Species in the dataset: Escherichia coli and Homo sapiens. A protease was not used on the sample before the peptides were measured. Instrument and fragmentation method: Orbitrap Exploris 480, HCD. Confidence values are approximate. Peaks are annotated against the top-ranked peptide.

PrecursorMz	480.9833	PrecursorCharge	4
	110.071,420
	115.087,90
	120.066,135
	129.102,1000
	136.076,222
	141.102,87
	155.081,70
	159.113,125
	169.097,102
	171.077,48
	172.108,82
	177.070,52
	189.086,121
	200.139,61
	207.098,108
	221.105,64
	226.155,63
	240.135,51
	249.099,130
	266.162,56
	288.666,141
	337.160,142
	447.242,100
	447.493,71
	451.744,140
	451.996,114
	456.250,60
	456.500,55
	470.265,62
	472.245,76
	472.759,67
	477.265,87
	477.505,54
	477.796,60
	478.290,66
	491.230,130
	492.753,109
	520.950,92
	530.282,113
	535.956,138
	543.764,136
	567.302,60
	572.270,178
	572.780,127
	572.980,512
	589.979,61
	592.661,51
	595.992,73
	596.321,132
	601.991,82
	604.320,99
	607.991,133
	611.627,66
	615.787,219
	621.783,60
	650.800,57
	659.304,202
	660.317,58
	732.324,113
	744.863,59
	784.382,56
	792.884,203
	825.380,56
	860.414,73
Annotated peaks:
m/z 732.324: y6
m/z 860.414: y7
m/z 543.764: y9++
m/z 572.270: y10++
m/z 615.787: y11++
m/z 659.304: y12++
m/z 792.884: y15++
m/z 337.160: b3
m/z 491.230: b5
m/z 604.320: b6
m/z 650.800: y12-NH3++
m/z 172.108: a2
m/z 110.071: Imm-H
Call: AQHPGLSSGPEKERQNEG - probable, 90%
Modifications: none; Elemental formula: C78H125N27O30; Calculated monoisotopic mass: 1919.9086 Da; Share of listed intensity explained: 26%; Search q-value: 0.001; Species: Homo sapiens; Neutral mass: 1919.904 Da